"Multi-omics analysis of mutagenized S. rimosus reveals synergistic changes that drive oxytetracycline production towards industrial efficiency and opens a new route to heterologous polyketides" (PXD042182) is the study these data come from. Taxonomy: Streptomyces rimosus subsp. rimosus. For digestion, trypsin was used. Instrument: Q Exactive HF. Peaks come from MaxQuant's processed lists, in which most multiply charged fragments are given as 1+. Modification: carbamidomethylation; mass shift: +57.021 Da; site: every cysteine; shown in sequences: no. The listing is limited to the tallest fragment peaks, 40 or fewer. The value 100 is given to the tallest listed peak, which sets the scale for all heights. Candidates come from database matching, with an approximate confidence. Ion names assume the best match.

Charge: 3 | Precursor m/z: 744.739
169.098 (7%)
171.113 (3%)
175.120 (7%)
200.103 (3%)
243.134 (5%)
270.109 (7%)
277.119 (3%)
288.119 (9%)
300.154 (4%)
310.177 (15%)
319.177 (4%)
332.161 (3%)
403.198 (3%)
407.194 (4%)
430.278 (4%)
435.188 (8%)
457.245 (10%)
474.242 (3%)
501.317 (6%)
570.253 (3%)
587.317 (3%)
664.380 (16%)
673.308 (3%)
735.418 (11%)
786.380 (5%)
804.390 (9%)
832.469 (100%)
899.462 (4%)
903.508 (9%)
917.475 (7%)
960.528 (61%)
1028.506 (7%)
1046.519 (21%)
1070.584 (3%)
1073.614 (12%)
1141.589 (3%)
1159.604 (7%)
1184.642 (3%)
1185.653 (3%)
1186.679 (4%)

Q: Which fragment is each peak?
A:
- 175.120: y1 +R
- 430.278: y4 +ALA
- 501.317: y5 +A
- 664.380: y6 +Y
- 735.418: y7 +A
- 832.469: y8 +P
- 903.508: y9 +A
- 960.528: y10 +G
- 1073.614: y11 +L
- 200.103: b3 +AAG
- 804.390: b9
- 917.475: b10 +L
- 1046.519: b11 +E
- 1159.604: b12 +L
- 786.380: b9-H2O
- 899.462: b10-H2O
- 1028.506: b11-H2O
- 1141.589: b12-H2O
- 169.098: int. AP
- 171.113: int. GL
- 243.134: int. LE
- 270.109: int. TAD-H2O
- 288.119: int. TAD
- 332.161: int. PAY
- 403.198: int. APAY
- 435.188: int. FTAD
- 587.317: int. PAYAAL

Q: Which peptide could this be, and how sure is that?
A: AAGFTADGLLELLGAPAYAALAR 99%

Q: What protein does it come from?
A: Ribosomal RNA small subunit methyltransferase C (rsmC, A0ABY3Z1P8), residues 28 to 50.

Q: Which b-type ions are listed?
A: b3, b9, b10, b11 and b12.